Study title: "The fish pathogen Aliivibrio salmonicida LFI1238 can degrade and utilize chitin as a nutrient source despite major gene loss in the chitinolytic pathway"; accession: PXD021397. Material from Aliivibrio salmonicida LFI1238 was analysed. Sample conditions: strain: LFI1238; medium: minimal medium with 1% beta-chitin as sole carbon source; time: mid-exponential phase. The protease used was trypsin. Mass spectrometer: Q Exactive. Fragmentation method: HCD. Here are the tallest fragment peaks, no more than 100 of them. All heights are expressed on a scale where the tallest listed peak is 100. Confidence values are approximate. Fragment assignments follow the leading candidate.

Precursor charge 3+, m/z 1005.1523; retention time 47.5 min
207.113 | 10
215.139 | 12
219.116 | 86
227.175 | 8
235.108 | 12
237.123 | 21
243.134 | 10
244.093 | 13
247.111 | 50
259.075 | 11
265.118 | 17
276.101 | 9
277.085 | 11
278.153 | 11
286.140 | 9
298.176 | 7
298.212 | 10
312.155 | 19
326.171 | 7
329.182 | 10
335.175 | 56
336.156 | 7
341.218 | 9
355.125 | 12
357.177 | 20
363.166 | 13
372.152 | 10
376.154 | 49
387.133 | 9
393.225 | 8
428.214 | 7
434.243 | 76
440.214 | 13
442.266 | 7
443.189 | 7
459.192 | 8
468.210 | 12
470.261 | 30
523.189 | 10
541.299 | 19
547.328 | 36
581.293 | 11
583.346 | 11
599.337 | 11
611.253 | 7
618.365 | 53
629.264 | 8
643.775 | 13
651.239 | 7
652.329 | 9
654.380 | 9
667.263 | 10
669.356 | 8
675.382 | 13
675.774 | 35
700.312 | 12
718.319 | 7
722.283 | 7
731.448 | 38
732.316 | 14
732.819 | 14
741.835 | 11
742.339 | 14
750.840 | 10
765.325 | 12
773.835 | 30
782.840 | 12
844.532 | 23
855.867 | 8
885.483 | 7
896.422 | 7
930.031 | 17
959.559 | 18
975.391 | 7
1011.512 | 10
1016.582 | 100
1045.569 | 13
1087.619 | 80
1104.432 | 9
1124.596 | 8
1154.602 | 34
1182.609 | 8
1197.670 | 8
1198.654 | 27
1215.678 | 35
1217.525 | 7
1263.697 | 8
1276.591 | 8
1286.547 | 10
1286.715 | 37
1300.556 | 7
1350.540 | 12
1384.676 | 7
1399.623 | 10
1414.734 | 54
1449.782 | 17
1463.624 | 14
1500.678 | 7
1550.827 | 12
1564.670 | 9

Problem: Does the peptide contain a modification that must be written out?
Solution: Yes, the peptide carries oxidation on M1 and oxidation on M4.

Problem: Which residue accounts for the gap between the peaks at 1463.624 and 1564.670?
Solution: The step is 101.046; threonine (T) has residue mass 101.048 and matches it.

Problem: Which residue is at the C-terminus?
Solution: K = lysine.

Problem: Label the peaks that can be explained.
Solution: 278.153 [y2 +MK], 335.175 [y3 +G], 434.243 [y4 +V], 547.328 [y5 +I], 618.365 [y6 +A], 731.448 [y7 +I], 844.532 [y8 +I], 959.559 [y9 +D], 1016.582 [y10 +G], 1087.619 [y11 +A], 1215.678 [y12 +Q], 1286.715 [y13 +A], 1449.782 [y14 +Y], 1550.827 [y15 +T], 247.111 [b2 +M[+15.9949]V], 376.154 [b3 +E], 523.189 [b4 +M[+15.9949]], 722.283 [b6 +QA], 611.253 [b10^2], 1350.540 [b11 +E], 675.774 [b11^2], 1463.624 [b12 +L], 732.316 [b12^2], 1564.670 [b13 +T], 782.840 [b13^2], 1197.670 [y12-H2O], 1198.654 [y12-NH3], 599.337 [y12-H2O^2], 312.155 [b3-CH4SO], 459.192 [b4-CH4SO], 1286.547 [b11-CH4SO], 667.263 [b11-NH3^2], 1399.623 [b12-CH4SO], 1500.678 [b13-CH4SO], 773.835 [b13-H2O^2], 219.116 [a2], 207.113 [internal-YA-CO], 215.139 [internal-LT], 227.175 [internal-II], 235.108 [internal-YA], 237.123 [internal-TY-CO], 243.134 [internal-EL], 244.093 [internal-NE], 259.075 [internal-EM[+15.9949]-H2O], 265.118 [internal-TY], 276.101 [internal-M[+15.9949]Q], 277.085 [internal-EM[+15.9949]], 286.140 [internal-GDI], 298.212 [internal-IIA], 336.156 [internal-TYA], 341.218 [internal-AIVG], 357.177 [internal-NEL], 363.166 [internal-YAQ], 372.152 [internal-QAGD], 732.819 [b12^2+i]

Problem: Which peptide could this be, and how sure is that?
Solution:
  M[+15.9949]VEM[+15.9949]QANDRNELTYAQAGDIIAIVGMK (confidence 0.99)

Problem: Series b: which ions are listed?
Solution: b2, b3, b4, b6, b10, b11, b12 and b13.

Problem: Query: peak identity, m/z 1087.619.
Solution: The ion observed at m/z 1087.619 is y11. It represents the last 11 residues (AGDIIAIVGMK), charge 1+.

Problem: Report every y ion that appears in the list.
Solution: y2, y3, y4, y5, y6, y7, y8, y9, y10, y11, y12, y13, y14 and y15.